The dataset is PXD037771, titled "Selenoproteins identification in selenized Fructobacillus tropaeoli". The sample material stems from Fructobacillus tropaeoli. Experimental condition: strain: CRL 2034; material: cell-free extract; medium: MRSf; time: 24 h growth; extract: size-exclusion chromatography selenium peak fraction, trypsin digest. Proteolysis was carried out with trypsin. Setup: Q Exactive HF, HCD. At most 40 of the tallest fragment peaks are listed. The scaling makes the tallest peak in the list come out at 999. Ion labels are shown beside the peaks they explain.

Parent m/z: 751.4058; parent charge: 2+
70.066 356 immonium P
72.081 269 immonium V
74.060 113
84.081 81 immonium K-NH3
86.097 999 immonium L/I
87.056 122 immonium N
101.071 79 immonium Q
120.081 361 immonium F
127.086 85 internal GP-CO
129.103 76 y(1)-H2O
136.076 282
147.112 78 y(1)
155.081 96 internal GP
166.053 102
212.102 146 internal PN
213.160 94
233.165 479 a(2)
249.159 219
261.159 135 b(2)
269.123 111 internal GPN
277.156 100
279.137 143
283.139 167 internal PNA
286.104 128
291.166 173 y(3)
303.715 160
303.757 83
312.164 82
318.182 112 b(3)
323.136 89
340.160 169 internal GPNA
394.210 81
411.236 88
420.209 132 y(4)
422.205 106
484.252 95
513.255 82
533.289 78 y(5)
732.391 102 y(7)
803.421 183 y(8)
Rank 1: IFGPNAVAAQLEGSK
Posterior probability: 99%
Chemical formula: C67H108N18O21
Error: +2.3 ppm
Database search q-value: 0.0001
Source protein: Phosphoribosylamine--glycine ligase (purD, A0A3F3H1I1)
Precursor neutral mass: 1500.797 Da
Order not fixed by the main ion series: I1-F2, P4-V7, A9-Q10, G13-S14